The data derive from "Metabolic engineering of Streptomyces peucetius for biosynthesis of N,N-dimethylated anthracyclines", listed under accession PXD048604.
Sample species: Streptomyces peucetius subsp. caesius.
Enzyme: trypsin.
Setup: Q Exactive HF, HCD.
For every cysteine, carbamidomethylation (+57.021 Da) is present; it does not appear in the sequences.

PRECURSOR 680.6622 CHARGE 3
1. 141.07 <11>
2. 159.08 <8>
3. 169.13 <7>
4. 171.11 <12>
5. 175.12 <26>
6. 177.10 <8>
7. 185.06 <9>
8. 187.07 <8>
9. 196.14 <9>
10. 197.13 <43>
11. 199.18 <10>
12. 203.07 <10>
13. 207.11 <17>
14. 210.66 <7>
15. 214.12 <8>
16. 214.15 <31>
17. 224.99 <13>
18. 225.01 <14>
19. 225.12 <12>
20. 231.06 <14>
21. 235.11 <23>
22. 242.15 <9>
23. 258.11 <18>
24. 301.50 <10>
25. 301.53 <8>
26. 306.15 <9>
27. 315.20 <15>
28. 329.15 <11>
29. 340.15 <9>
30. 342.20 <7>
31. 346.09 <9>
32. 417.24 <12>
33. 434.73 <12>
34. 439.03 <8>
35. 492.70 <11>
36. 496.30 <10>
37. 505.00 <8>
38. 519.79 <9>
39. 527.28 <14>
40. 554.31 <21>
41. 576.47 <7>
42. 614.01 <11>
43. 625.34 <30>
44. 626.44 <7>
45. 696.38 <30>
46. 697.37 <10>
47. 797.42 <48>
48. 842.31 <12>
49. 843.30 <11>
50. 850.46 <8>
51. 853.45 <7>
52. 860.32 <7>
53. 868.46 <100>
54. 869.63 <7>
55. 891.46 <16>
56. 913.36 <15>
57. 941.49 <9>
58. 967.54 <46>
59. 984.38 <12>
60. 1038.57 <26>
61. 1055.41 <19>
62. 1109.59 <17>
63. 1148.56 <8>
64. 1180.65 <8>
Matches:
* QLDDDSADAAAVATAAHLER, secure, 99%
Molecular formula: C83H134N26O34
Theoretical neutral mass: 2038.9556 Da
Precursor error: +4.5 ppm
Explained intensity: 66%
Bond coverage: 12 of 19
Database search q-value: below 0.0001
Observed mass: 2038.965 Da
Fragment assignments:
1. 141.07 <11> <internal SA-H2O>
2. 159.08 <8> <internal SA>
3. 169.13 <7> <?>
4. 171.11 <12> <internal AV>
5. 175.12 <26> <y1>
6. 177.10 <8> <?>
7. 185.06 <9> <internal DS-H2O>
8. 187.07 <8> <internal AD>
9. 196.14 <9> <?>
10. 197.13 <43> <?>
11. 199.18 <10> <?>
12. 203.07 <10> <internal DS>
13. 207.11 <17> <?>
14. 210.66 <7> <?>
15. 214.12 <8> <internal AAA>
16. 214.15 <31> <a2>
17. 224.99 <13> <?>
18. 225.01 <14> <?>
19. 225.12 <12> <b2-NH3>
20. 231.06 <14> <internal DD>
21. 235.11 <23> <?>
22. 242.15 <9> <b2>
23. 258.11 <18> <internal ADA>
24. 301.50 <10> <?>
25. 301.53 <8> <?>
26. 306.15 <9> <?>
27. 315.20 <15> <?>
28. 329.15 <11> <internal ADAA>
29. 340.15 <9> <b3-NH3>
30. 342.20 <7> <?>
31. 346.09 <9> <internal DDD>
32. 417.24 <12> <y3>
33. 434.73 <12> <y8++>
34. 439.03 <8> <?>
35. 492.70 <11> <?>
36. 496.30 <10> <?>
37. 505.00 <8> <?>
38. 519.79 <9> <y10++>
39. 527.28 <14> <?>
40. 554.31 <21> <y4>
41. 576.47 <7> <?>
42. 614.01 <11> <?>
43. 625.34 <30> <y5>
44. 626.44 <7> <?>
45. 696.38 <30> <y6>
46. 697.37 <10> <?>
47. 797.42 <48> <y7>
48. 842.31 <12> <b8-H2O>
49. 843.30 <11> <b8-NH3>
50. 850.46 <8> <y8-H2O>
51. 853.45 <7> <?>
52. 860.32 <7> <b8>
53. 868.46 <100> <y8>
54. 869.63 <7> <?>
55. 891.46 <16> <?>
56. 913.36 <15> <b9-H2O>
57. 941.49 <9> <?>
58. 967.54 <46> <y9>
59. 984.38 <12> <b10-H2O>
60. 1038.57 <26> <y10>
61. 1055.41 <19> <b11-H2O>
62. 1109.59 <17> <y11>
63. 1148.56 <8> <?>
64. 1180.65 <8> <y12>